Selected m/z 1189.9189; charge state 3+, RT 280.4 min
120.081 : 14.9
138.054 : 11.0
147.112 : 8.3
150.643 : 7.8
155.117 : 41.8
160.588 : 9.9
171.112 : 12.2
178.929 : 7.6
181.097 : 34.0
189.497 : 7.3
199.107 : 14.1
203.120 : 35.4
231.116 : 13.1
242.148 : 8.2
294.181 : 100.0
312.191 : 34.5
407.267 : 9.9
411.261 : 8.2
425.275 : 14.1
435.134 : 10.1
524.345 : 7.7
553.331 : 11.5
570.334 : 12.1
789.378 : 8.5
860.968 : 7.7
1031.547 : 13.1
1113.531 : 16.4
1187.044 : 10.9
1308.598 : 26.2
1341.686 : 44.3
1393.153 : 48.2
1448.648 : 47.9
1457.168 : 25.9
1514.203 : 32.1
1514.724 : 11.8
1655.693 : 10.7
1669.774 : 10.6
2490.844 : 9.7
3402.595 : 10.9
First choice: VMPTLIQGLNEC(+57.02)C(+57.02)NVRPEDPVDFLAEYLFK
Conf.: 90%
Mods: carbamidomethylation on C12 and carbamidomethylation on C13
Chemical formula: C159H247N39O48S3
Share of listed intensity explained: 64%
Neutral mass: 3566.735 Da
Fragment annotation: {"immonium F": 120.081, "y1": 147.112, "internal-GL": 171.112, "internal-PT-H2O": 181.097, "internal-PT": 199.107, "a2": 203.120, "b2": 231.116, "internal-IQ": 242.148, "y2": 294.181, "internal-PTL": 312.191, "y3": 407.267, "internal-PTLI": 425.275, "internal-PTLIQ": 553.331, "y4": 570.334, "y11": 1341.686, "y23++": 1393.153, "y24-NH3++": 1448.648, "y24++": 1457.168}

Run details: Taxonomy: Homo sapiens. Experimental condition: material: ejaculated spermatozoa. Fragmentation method: HCD.